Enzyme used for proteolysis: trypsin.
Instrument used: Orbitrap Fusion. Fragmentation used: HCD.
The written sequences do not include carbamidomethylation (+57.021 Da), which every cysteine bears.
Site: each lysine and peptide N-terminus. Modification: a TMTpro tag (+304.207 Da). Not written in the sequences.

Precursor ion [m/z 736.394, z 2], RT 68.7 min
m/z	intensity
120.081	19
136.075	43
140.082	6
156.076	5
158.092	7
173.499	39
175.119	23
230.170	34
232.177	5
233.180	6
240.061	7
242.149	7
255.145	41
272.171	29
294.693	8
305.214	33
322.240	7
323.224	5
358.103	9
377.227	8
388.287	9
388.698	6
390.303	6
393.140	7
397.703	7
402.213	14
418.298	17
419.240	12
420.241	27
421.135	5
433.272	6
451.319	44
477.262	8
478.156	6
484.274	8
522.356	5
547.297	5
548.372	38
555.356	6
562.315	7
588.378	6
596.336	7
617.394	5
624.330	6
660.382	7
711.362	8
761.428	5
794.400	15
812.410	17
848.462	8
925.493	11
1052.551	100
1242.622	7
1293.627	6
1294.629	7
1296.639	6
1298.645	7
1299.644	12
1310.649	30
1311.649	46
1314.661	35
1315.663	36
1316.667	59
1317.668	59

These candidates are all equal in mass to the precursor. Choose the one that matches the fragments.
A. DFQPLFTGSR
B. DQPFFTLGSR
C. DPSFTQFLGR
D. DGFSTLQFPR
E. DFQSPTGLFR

Choice D, DGFSTLQFPR.

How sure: 99%
What each peak is: imm F (120.08); y1-NH3 (158.09); y1 (175.12); y2-NH3 (255.15); y2 (272.17); tag ion (305.21); y3-NH3 (402.21); y3 (419.24); b1 (420.24); b2 (477.26); y4 (547.30); a3 (596.34); b3 (624.33); y5 (660.38); b4 (711.36); y6 (761.43); b5-H2O (794.40); b5 (812.41); y7 (848.46); b6 (925.49); y9 (1052.55)